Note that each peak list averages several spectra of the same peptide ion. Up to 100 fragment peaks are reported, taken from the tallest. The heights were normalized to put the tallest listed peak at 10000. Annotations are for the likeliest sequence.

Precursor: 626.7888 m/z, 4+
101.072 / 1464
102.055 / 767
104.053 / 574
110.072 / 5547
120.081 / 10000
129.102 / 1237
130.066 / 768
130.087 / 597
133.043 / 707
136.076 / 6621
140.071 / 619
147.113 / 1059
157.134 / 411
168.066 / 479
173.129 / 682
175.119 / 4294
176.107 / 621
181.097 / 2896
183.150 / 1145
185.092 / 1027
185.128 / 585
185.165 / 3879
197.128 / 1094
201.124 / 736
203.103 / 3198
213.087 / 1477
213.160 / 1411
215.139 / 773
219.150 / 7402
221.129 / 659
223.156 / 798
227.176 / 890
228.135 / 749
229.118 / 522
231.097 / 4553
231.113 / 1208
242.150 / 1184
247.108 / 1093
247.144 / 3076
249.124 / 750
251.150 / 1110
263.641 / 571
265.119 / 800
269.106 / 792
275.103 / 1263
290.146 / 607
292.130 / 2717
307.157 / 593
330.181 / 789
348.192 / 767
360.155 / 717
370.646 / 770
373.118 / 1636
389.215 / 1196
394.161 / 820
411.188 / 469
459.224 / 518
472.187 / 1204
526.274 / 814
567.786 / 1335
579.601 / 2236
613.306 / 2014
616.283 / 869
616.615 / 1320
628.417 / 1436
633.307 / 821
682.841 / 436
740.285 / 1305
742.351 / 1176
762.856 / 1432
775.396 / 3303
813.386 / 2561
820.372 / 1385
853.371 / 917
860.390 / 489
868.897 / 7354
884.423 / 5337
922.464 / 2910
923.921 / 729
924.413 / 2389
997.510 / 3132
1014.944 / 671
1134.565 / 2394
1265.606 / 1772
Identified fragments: y1 +R 175.119, y2 +D 290.146, y3 +V 389.215, y4 +H 526.274, y4²⁺ 263.641, y5 +S 613.306, y5²⁺ 307.157, y6 +E 742.351, y7 +A 813.386, y8 +A 884.423, y9 +L 997.510, y10 +H 1134.565, y10²⁺ 567.786, y11 +M 1265.606, y11²⁺ 633.307, y12²⁺ +V 682.841, y13²⁺ +C(cam) 762.856, y14²⁺ +D 820.372, y15²⁺ +P 868.897, y15³⁺ 579.601, b2 +VF 247.144, b3 +T 348.192, y15-NH3²⁺ 860.390, y16-H2O²⁺ 923.921, y16-NH3²⁺ 924.413, b3-H2O 330.181, b4-H2O 459.224, a2 219.150, LA-CO internal 157.134, PD-CO internal 185.092, LA internal 185.128, TE-CO internal 203.103, PD internal 213.087, FT-CO internal 221.129, HL-CO internal 223.156, TE internal 231.097, VM internal 231.113, FT internal 249.124, HL internal 251.150, MH internal 269.106, YQ internal 292.130, PDC(cam) internal 373.118, TEY internal 394.161, PDC(cam)V internal 472.187, PDC(cam)VMH internal 740.285, immonium Q 101.072, immonium E 102.055, immonium M 104.053, immonium H 110.072, immonium F 120.081, immonium C(cam) 133.043, immonium Y 136.076
Matches:
  VFTEYQPDC(cam)VMHLAAESHVDR	99%
Modified residues: carbamidomethylation on C9 | Molecular formula: C108H162N30O35S2 | Explained intensity: 74% | Residues the ladder does not order: V1-F2, E4-Q6

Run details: Sample organism: Escherichia coli. Fragmented by HCD.